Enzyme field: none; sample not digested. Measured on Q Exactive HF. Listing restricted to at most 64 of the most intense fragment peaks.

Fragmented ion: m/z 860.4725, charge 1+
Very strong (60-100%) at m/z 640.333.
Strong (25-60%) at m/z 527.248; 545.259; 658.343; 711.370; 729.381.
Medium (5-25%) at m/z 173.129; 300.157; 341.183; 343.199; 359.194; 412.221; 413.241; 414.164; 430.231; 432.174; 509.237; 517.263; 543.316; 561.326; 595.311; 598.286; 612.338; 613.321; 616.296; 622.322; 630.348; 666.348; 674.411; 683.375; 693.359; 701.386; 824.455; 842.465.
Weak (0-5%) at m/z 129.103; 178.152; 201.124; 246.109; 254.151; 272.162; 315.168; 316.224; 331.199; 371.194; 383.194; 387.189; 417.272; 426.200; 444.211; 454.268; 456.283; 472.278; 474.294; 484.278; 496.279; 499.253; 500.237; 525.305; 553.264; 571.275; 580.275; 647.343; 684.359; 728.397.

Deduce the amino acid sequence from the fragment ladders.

The 1+ precursor at m/z 860.4725 corresponds to a neutral mass of 859.465 Da.

y ions read from the C-terminal end; the starting point is water plus a proton (19.018):
y? 316.224: +297.206 = an unresolved gap
y? 417.272: +101.048 = T
y? 474.294: +57.022 = G
y? 561.326: +87.032 = S
y? 674.411: +113.085 = L/I
Last y -> MH+ (whole peptide): 186.06 = a gap, perhaps W, or A + D, or E + G

Here is the b series, read from the N-terminus and starting from a proton (1.007):
b? 300.157: +299.150 = a gap, perhaps L/I + W
b? 387.189: +87.032 = S
b? 444.211: +57.022 = G
b? 545.259: +101.048 = T
b? 658.343: +113.084 = L/I
b? 729.381: +71.038 = A
The whole peptide (MH+ - H2O) lies 113.08 above the last b ion, matching L/I

Putting the steps together: [186.06 Da]LSGTLAL. This is not a full sequence. Leu and Ile weigh the same, so both are written L.

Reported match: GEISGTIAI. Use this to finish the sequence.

Gap 186.06 -> GE (186.064)
Whole peptide: calculated 859.465 Da, measured 859.465.

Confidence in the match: 99%
Labelled peaks: int. IS-CO = 173.129 | int. IS = 201.124 | int. SGT = 246.109 | a3 = 272.162 | b3 = 300.157 | y3 = 316.224 | int. GTIA = 343.199 | a4 = 359.194 | b4 = 387.189 | y4 = 417.272 | b5-H2O = 426.200 | b5 = 444.211 | y5-H2O = 456.283 | y5 = 474.294 | a6 = 517.263 | b6-H2O = 527.248 | y6-H2O = 543.316 | b6 = 545.259 | y6 = 561.326 | a7 = 630.348 | b7-H2O = 640.333 | b7 = 658.343 | y7 = 674.411 | a8 = 701.386 | b8-H2O = 711.370 | b8 = 729.381 | p-H2O = 842.465